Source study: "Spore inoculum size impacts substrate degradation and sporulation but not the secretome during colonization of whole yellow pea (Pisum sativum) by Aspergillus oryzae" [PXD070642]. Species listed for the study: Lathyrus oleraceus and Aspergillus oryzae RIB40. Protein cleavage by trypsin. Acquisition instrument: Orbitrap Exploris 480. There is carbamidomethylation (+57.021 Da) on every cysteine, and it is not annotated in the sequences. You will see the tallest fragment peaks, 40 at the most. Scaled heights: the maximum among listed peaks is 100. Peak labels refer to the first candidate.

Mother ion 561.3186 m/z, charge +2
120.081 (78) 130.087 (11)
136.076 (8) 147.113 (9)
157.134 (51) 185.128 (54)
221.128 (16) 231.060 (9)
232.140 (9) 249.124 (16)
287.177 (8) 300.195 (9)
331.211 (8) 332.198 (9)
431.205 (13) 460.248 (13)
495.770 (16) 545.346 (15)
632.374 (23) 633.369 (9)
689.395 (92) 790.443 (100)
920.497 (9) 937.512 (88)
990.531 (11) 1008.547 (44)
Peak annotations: y(2) +GR at 232.140; y(3) +V at 331.211; y(5) +TL at 545.346; y(6) +S at 632.374; y(7) +G at 689.395; y(8) +T at 790.443; y(9) +F at 937.512; y(10) +A at 1008.547; b(2) +IA at 185.128; b(3) +F at 332.198; y(10)-18 at 990.531; y(10)-18^2 at 495.770; a(2) at 157.134; internal FT-28 at 221.128; internal FT at 249.124; F immonium at 120.081
Peptide matches:
#1 IAFTGSTLVGR, probability 99%
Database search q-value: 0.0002; Organism: Aspergillus oryzae; Measured neutral mass: 1120.623 Da